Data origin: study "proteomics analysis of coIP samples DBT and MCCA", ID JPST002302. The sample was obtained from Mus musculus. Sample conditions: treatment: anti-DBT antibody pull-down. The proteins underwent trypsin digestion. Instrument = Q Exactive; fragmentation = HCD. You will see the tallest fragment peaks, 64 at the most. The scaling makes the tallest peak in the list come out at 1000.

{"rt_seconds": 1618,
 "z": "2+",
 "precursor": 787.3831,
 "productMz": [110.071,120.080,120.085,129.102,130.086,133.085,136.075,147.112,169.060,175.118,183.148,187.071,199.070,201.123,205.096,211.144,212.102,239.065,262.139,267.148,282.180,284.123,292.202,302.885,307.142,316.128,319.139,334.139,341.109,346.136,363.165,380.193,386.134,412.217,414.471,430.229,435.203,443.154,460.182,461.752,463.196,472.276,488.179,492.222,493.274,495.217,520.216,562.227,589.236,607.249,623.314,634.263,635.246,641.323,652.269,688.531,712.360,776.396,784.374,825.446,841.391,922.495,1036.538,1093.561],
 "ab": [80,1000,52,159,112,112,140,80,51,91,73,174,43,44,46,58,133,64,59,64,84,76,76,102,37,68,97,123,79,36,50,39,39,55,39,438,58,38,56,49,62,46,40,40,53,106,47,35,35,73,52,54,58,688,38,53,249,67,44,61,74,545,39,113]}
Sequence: EGFFGNPLAPNPADK (prob. 99%)
Elemental formula: C72H104N18O22; Theoretical neutral mass: 1572.7573 Da; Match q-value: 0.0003; Protein's organism: Mus musculus; Neutral mass: 1572.752 Da
Ion assignments: 120.080 imm. F | 641.323 y6 | 922.495 y9 | 430.229 y4 | 712.360 y7 | 187.071 b2 | 129.102 y1-18 | 212.102 int. NP | 334.139 b3 | 1093.561 y11 | 130.086 y1-17 | 495.217 int. PNPAD | 319.139 int. FGN | 282.180 int. PLA | 147.112 y1 | 284.123 int. PAD | 183.148 int. PL-28 | 316.128 b3-18 | 463.196 b4-18 | 825.446 y8 | 262.139 y2 | 635.246 b6-17 | 211.144 int. PL | 412.217 y4-18 | 634.263 b6-18 | 493.274 int. PLAPN | 623.314 y6-18 | 169.060 b2-18 | 461.752 y9(2+) | 520.216 b5-18 | 205.096 int. GF | 1036.538 y10 | 380.193 int. APNP | 652.269 b6